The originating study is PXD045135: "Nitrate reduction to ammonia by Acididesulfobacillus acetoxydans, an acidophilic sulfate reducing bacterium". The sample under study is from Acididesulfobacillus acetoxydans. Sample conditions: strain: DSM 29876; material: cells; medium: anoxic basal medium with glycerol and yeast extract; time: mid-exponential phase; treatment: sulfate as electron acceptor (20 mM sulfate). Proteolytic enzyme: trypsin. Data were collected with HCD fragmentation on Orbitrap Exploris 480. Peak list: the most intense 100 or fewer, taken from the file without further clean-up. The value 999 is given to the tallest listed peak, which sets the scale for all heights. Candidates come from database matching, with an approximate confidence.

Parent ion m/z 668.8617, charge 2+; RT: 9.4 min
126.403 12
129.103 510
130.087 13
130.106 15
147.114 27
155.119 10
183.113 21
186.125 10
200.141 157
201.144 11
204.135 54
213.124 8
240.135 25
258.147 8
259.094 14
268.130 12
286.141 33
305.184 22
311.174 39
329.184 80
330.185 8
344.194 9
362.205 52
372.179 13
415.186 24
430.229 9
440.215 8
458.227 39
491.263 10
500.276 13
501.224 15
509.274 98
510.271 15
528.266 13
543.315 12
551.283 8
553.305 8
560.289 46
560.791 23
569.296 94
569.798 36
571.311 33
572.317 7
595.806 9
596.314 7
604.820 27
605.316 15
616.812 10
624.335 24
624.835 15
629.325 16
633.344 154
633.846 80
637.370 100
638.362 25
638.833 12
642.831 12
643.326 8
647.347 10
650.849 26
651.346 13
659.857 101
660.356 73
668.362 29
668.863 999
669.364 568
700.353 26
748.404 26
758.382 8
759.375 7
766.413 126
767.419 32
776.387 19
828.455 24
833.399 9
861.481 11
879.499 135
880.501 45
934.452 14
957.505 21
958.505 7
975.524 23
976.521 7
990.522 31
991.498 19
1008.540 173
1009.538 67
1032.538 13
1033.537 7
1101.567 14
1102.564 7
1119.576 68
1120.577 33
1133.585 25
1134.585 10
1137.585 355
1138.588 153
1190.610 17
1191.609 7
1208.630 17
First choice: AKEELEKFGTGK, 99%
Theoretical neutral mass: 1335.7034 Da
Mass error: +4.0 ppm
Cleavages seen: 11 of 11
Order not fixed by the main ion series: none
Matched peaks: 147.11 y1, 204.14 y2, 305.18 y3, 362.21 y4, 509.27 y5, 637.37 y6, 766.41 y7, 879.50 y8, 1008.54 y9, 1137.59 y10, 569.30 y10 2+, 633.34 y11 2+, 200.14 b2, 329.18 b3, 458.23 b4, 571.31 b5, 700.35 b6, 828.46 b7, 975.52 b8, 1032.54 b9, 1133.59 b10, 1190.61 b11, 595.81 b11 2+, 129.10 y1-H2O, 130.09 y1-NH3, 186.13 y2-H2O, 344.19 y4-H2O, 491.26 y5-H2O, 748.40 y7-H2O, 861.48 y8-H2O, 990.52 y9-H2O, 1119.58 y10-H2O, 560.29 y10-H2O 2+, 624.34 y11-H2O 2+, 183.11 b2-NH3, 311.17 b3-H2O, 440.22 b4-H2O, 553.31 b5-H2O, 957.51 b8-H2O, 430.23 a4, 543.32 a5, 659.86 prec-H2O 2+, 668.86 prec 2+, 240.14 internal KE-H2O, 258.15 internal KE, 259.09 internal EE, 372.18 internal EEL, 500.28 internal KEEL, 501.22 internal EELE, 130.11 y1-H2O 13C, 201.14 b2 13C, 330.19 b3 13C, 560.79 y10-H2O 2+ 13C, 569.80 y10 2+ 13C, 572.32 b5 13C, 624.84 y11-H2O 2+ 13C, 633.85 y11 2+ 13C, 660.36 prec-H2O 2+ 13C, 669.36 prec 2+ 13C, 767.42 y7 13C, 880.50 y8 13C, 958.51 b8-H2O 13C, 976.52 b8 13C, 1009.54 y9 13C, 1033.54 b9 13C, 1120.58 y10-H2O 13C, 1134.59 b10 13C, 1138.59 y10 13C, 1191.61 b11 13C